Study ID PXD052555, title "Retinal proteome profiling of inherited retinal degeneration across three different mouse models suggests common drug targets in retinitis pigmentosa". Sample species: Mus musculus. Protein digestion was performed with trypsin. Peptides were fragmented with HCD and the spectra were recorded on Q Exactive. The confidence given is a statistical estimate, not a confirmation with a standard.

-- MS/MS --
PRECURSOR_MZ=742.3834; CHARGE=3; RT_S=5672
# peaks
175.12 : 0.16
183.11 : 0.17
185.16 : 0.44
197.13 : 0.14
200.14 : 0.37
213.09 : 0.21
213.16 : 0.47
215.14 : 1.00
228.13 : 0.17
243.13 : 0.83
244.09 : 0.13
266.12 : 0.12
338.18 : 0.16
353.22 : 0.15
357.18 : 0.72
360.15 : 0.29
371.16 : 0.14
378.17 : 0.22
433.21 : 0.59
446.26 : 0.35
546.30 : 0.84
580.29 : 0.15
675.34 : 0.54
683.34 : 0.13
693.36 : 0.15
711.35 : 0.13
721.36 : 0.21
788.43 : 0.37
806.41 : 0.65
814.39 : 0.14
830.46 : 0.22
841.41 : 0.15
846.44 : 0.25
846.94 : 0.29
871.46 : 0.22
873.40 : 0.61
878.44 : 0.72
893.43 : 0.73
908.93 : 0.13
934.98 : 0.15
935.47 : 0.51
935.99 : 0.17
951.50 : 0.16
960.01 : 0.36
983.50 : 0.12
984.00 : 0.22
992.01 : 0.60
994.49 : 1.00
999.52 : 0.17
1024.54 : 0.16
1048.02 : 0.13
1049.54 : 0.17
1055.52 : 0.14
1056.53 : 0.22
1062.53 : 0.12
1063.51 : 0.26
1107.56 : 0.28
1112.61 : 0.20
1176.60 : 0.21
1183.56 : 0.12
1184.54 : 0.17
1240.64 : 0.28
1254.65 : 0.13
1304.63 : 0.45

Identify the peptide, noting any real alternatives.
1. IENISNLHQLQM(+15.99)LELGSNR - 0.99

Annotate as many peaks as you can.
215.14 [a2] | 546.30 [y5] | 243.13 [b2] | 878.44 [y15^2+] | 357.18 [b3] | 992.01 [y17^2+] | 433.21 [y4] | 675.34 [y6] | 200.14 [int. NI-CO] | 788.43 [y7] | 960.01 [y17-CH4SO^2+] | 846.94 [y15-CH4SO^2+ 13C] | 1063.51 [y9] | 846.44 [y15-CH4SO^2+] | 1056.53 [y18^2+] | 984.00 [y17-NH3^2+ 13C] | 871.46 [y8-CH4SO] | 1176.60 [y10] | 721.36 [y12^2+] | 1112.61 [y10-CH4SO] | 228.13 [int. NI] | 999.52 [y9-CH4SO] | 1049.54 [b9] | 175.12 [y1] | 580.29 [y10-NH3^2+] | 934.98 [y16^2+] | 244.09 [int. EN] | 1048.02 [y18-NH3^2+] | 266.12 [int. HQ] | 983.50 [y17-NH3^2+]

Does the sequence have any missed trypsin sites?
Count: 0.